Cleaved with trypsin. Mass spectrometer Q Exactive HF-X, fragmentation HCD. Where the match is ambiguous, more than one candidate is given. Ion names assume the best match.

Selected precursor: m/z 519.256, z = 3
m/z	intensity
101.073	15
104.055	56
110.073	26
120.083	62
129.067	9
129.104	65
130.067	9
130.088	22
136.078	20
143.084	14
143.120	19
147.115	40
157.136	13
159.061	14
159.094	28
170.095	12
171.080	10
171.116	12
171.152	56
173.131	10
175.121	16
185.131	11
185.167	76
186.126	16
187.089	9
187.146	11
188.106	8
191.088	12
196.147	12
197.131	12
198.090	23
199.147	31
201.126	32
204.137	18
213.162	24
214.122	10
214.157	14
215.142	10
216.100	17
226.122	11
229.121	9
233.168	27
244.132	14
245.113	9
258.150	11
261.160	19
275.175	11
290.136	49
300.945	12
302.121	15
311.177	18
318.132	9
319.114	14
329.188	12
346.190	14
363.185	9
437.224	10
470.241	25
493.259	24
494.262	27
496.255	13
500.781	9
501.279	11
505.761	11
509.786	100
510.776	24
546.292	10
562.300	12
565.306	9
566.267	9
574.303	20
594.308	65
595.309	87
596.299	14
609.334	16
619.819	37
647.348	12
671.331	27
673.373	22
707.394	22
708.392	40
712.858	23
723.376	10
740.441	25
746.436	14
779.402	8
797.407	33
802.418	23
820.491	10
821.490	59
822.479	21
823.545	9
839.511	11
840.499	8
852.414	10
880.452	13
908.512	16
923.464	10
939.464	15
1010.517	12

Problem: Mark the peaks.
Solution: 147.115 (y1 +K) | 204.137 (y2 +G) | 275.175 (y3 +A) | 574.303 (y6 +GQN) | 673.373 (y7 +V) | 802.418 (y8 +E) | 470.241 (y9++ +H) | 1010.517 (y10 +A) | 505.761 (y10++) | 562.300 (y11++ +I) | 619.819 (y12++ +D) | 712.858 (y13++ +W) | 318.132 (b2 +MW) | 129.104 (y1-H2O) | 130.088 (y1-NH3) | 186.126 (y2-H2O) | 258.150 (y3-NH3) | 290.136 (a2) | 437.224 (DIAH internal) | 101.073 (immonium Q) | 104.055 (immonium M) | 110.073 (immonium H) | 159.094 (immonium W)

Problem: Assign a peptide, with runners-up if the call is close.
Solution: MWDIAHEVGQNAGK (confidence 99%)

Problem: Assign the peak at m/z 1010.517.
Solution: Ion: y10. m/z: 1010.517. Corresponds to the last 10 residues (AHEVGQNAGK), charge 1+.

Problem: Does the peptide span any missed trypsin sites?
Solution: There are none.

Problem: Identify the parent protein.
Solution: diacetyl reductase [(S)-acetoin forming] (KII88_05215, A0AB35FZA3, Leuconostoc gelidum), residues 190 to 203 (shared; other genes: 2).

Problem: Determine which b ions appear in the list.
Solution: b2.